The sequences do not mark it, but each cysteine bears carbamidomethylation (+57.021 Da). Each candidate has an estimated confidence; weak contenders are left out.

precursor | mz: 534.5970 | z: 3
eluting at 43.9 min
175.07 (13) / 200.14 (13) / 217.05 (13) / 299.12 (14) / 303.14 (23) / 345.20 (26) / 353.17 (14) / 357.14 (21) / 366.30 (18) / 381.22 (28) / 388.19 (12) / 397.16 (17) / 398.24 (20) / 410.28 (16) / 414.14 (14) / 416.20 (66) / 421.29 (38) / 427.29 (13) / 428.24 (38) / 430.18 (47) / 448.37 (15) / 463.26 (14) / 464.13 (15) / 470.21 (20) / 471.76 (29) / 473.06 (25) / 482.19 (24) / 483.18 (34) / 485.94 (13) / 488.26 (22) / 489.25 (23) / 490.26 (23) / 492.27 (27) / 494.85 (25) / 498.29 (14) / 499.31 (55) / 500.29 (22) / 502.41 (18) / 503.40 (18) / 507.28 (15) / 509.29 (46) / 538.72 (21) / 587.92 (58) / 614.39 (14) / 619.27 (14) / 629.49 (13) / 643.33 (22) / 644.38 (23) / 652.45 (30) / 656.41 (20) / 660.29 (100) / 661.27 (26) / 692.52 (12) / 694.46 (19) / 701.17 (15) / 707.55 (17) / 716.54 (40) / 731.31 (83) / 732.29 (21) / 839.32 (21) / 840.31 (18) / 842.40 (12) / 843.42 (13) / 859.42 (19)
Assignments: 175.07: y1 +R, 303.14: y2 +Q, 416.20: y3 +L, 660.29: y5 +ED, 731.31: y6 +A, 366.30: y6 2+, 859.42: y7 +Q, 430.18: y7 2+, 494.85: y8 2+ +E, 538.72: y9 2+ +S, 587.92: y10 2+ +V, 652.45: y11 2+ +E, 716.54: y12 2+ +Q, 299.12: b3 +GLQ, 428.24: b4 +E, 471.76: b9 2+, 398.24: y3-H2O, 509.29: b5-H2O, 661.27: y5 isotope, 732.29: y6 isotope
Best hit: GLQEVSEQAEDLQR
Match confidence: confident, 99%
Alternative assignments: n/a
Molecular formula: C65H108N20O27
Monoisotopic mass: 1600.7693 Da
Precursor mass error: -0.1 ppm
Intensity explained: 46%
Backbone bonds with an ion: 11 of 13
Order taken from the database: G1-L2, E10-D11

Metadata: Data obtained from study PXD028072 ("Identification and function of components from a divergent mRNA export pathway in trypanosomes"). Sample origin: Trypanosoma cruzi Dm28c. Recorded for this sample: strain: Dm28c; treatment: pull-down bait TcSub2. The digest was prepared with trypsin. Measurements were performed with LTQ Orbitrap XL ETD as the instrument. Fragment tolerance: 0.5 m/z.